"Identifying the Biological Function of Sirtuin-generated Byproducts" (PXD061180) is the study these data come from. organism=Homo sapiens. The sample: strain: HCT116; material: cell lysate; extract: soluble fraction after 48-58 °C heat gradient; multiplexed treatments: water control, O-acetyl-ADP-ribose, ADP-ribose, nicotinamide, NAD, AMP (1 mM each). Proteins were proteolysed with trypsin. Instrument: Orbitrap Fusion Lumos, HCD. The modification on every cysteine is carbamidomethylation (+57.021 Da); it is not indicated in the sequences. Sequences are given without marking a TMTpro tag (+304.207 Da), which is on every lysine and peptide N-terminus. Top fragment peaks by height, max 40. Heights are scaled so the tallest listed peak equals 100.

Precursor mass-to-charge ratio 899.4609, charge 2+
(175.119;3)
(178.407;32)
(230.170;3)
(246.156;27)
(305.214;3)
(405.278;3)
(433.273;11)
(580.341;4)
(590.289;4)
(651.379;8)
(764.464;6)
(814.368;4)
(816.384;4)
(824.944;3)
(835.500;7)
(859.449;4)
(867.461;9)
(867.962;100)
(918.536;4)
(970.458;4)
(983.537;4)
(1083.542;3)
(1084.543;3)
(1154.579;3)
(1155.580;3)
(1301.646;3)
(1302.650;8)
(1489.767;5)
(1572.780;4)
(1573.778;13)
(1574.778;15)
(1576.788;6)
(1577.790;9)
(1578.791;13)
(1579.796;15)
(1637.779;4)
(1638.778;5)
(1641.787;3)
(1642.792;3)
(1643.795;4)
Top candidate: QFALAM[Oxidation]PEATGDAR (near certain, 99%)
Mods: oxidation on M6
Elemental formula: C71[13C]7H125N19[15N]2O25S
Theoretical neutral mass: 1796.9052 Da
Cleavages seen: 9 of 13
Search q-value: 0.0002
From protein: Probable cysteine--tRNA ligase, mitochondrial (CARS2, Q9HA77)
Position in protein: 499-512
Marked peaks: y1 = 175.119, y2 = 246.156, intact tag = 305.214, a1 = 405.278, b1 = 433.273, b2 = 580.341, y6 = 590.289, b3 = 651.379, b4 = 764.464, y8 = 816.384, b5 = 835.500, precursor-CH4SO++ = 867.461, b6-CH4SO = 918.536, y10-CH4SO = 970.458, y11-CH4SO = 1083.542, y11-CH4SO 13C = 1084.543, y12-CH4SO = 1154.579, y12-CH4SO 13C = 1155.580, y13-CH4SO = 1301.646